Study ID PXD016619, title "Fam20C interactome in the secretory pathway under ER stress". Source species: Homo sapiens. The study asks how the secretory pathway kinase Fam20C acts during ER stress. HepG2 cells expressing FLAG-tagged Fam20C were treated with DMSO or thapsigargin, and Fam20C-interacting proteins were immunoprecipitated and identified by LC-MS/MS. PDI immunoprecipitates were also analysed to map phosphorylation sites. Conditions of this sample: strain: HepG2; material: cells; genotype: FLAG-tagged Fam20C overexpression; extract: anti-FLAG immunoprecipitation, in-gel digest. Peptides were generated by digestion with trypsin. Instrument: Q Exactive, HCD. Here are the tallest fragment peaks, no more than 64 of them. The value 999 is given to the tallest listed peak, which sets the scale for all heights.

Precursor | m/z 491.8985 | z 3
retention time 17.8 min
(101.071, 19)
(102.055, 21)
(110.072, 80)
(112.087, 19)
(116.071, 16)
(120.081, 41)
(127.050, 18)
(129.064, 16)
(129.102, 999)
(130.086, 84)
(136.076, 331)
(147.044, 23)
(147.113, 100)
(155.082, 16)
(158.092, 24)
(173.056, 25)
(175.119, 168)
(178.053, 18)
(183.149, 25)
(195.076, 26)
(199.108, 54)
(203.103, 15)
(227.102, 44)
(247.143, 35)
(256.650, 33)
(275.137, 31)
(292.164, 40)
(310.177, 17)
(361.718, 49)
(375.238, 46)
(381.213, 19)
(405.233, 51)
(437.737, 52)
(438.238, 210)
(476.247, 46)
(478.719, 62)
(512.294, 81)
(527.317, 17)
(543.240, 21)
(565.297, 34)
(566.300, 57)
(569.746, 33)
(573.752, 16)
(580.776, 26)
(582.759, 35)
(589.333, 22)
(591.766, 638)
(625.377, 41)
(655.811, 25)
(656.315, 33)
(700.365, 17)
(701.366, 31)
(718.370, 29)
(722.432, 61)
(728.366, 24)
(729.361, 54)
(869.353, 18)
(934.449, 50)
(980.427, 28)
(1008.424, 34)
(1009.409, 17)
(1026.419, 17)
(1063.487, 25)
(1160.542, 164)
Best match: YKPESEELTAER and a sodium ion in place of a proton (+21.982 Da), position not fixed by the fragments
Estimated confidence: probable, 90%
Also possible: -
Neutral mass: 1472.674 Da
Peaks accounted for:
(101.071, 19) "n/a"
(102.055, 21) "Imm-E"
(110.072, 80) "n/a"
(112.087, 19) "Imm-R-NH3"
(116.071, 16) "n/a"
(120.081, 41) "n/a"
(127.050, 18) "n/a"
(129.064, 16) "n/a"
(129.102, 999) "n/a"
(130.086, 84) "n/a"
(136.076, 331) "Imm-Y"
(147.044, 23) "n/a"
(147.113, 100) "n/a"
(155.082, 16) "n/a"
(158.092, 24) "y1-NH3"
(173.056, 25) "n/a"
(175.119, 168) "y1"
(178.053, 18) "n/a"
(183.149, 25) "n/a"
(195.076, 26) "n/a"
(199.108, 54) "n/a"
(203.103, 15) "n/a"
(227.102, 44) "n/a"
(247.143, 35) "n/a"
(256.650, 33) "n/a"
(275.137, 31) "b2-NH3"
(292.164, 40) "b2"
(310.177, 17) "n/a"
(361.718, 49) "n/a"
(375.238, 46) "n/a"
(381.213, 19) "n/a"
(405.233, 51) "n/a"
(437.737, 52) "n/a"
(438.238, 210) "n/a"
(476.247, 46) "y4"
(478.719, 62) "n/a"
(512.294, 81) "n/a"
(527.317, 17) "n/a"
(543.240, 21) "y9++"
(565.297, 34) "n/a"
(566.300, 57) "n/a"
(569.746, 33) "n/a"
(573.752, 16) "n/a"
(580.776, 26) "n/a"
(582.759, 35) "y10-H2O++"
(589.333, 22) "y5"
(591.766, 638) "y10++"
(625.377, 41) "n/a"
(655.811, 25) "y11++"
(656.315, 33) "y11++ iso1"
(700.365, 17) "y6-H2O"
(701.366, 31) "n/a"
(718.370, 29) "y6"
(722.432, 61) "n/a"
(728.366, 24) "n/a"
(729.361, 54) "n/a"
(869.353, 18) "n/a"
(934.449, 50) "y8"
(980.427, 28) "b8-H2O"
(1008.424, 34) "n/a"
(1009.409, 17) "n/a"
(1026.419, 17) "n/a"
(1063.487, 25) "n/a"
(1160.542, 164) "n/a"